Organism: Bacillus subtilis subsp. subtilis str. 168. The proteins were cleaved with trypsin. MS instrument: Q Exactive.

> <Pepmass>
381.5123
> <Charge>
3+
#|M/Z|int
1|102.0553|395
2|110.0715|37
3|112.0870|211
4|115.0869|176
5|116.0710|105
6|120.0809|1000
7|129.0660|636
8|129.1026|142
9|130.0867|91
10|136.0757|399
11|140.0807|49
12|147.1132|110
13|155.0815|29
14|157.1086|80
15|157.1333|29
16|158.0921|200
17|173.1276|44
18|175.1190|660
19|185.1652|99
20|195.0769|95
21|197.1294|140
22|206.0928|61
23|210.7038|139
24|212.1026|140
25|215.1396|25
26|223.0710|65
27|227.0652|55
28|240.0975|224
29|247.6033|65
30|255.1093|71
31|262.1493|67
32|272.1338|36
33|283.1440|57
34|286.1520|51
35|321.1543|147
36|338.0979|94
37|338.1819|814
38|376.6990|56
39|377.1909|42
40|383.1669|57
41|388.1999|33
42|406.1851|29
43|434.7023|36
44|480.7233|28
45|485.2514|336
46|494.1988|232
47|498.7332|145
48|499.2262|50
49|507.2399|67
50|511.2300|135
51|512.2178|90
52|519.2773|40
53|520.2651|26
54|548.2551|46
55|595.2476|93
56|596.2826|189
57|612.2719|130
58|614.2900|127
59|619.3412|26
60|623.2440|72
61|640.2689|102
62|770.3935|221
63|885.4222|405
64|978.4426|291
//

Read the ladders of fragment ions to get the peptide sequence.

The neutral mass calculated from the precursor m/z 381.5123 and charge 3+ is 1141.515 Da.

y series, C-terminal end first, starting from the mass of water plus a proton (19.018):
y1 175.1190: +156.1012 = R
y2 338.1819: +163.0629 = Y
y3 485.2514: +147.0695 = F
y4 614.2900: +129.0386 = E
y5 770.3935: +156.1035 = R
y6 885.4222: +115.0287 = D
Subtracting the last y ion from MH+: 257.10 = maybe A + W, or E + Q; order not shown

Result: <257.10>DREFYR, incomplete where a mass is shown.

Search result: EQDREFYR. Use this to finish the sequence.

EQ weighs 257.101, for the gap of 257.10.
The whole peptide comes to 1141.515 Da, against 1141.515 measured.

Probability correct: 99%
Matched peaks:
imm(F): 120.0809
y2: 338.1819
y1: 175.1190
y6: 885.4222
imm(Y): 136.0757
a1: 102.0553
y3: 485.2514
b2-H2O: 240.0975
y5: 770.3935
imm(R-NH3): 112.0870
y1-NH3: 158.0921
y4-H2O: 596.2826
y2-NH3: 321.1543
y7-NH3 2+: 498.7332
b4-H2O: 511.2300
y4: 614.2900
b5-H2O: 640.2689
y1-H2O: 157.1086
y7 2+: 507.2399
y5-H2O 2+: 376.6990
int. RE: 286.1520
y5-NH3 2+: 377.1909
y6-NH3 2+: 434.7023
int. DR: 272.1338